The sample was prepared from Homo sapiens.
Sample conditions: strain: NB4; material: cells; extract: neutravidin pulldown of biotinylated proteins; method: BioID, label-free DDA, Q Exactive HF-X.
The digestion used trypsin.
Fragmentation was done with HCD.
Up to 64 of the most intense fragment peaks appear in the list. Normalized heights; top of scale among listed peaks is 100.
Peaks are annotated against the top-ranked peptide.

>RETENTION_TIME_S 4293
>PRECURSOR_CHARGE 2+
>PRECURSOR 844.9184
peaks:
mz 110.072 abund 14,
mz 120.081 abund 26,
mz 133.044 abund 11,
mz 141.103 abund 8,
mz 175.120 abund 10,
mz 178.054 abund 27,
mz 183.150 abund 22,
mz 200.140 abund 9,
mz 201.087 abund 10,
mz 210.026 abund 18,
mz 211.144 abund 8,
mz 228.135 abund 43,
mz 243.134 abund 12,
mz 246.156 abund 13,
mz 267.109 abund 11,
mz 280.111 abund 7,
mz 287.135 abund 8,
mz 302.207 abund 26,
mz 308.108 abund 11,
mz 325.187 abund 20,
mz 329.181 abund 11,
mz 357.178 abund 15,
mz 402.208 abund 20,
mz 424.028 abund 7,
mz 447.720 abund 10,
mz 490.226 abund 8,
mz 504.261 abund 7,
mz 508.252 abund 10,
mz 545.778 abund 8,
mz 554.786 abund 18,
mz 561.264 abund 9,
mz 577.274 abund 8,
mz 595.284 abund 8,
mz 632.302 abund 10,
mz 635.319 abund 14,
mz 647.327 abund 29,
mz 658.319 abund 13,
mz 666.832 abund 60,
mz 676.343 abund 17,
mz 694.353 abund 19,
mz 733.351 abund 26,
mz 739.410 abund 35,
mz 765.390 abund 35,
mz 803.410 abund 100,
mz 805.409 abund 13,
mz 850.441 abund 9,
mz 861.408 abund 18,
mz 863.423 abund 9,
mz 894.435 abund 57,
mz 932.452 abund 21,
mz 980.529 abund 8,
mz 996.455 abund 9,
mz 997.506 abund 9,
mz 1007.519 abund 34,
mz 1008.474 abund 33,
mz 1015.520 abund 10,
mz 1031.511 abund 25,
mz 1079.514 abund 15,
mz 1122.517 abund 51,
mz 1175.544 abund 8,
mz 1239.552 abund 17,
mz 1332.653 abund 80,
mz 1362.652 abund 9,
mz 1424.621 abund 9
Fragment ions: {"175.12": "y1 +R", "246.16": "y2 +A", "490.23": "y4 +DQ[Deamidated]", "561.26": "y5 +A", "632.30": "y6 +A", "733.35": "y7 +T", "861.41": "y8 +Q", "1008.47": "y9 +F", "1122.52": "y10 +N", "1332.65": "y12 +PI", "666.83": "y12++", "228.14": "b3 +GGL", "357.18": "b4 +E", "658.32": "y12-NH3++", "200.14": "a3", "329.18": "a4", "325.19": "PIN internal", "120.08": "F immonium"}
Candidates, best first:
1) GGLEPINFQTAADQ[Deamidated]AR | very high, 98%
Mods: deamidation on Q14
Elemental formula: C72H113N21O26
Error: +3.4 ppm
Explained intensity: 36%
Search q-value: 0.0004
From protein: Ovalbumin (SERPINB14, P01012)
Protein positions: 128-143
Neutral mass: 1687.822 Da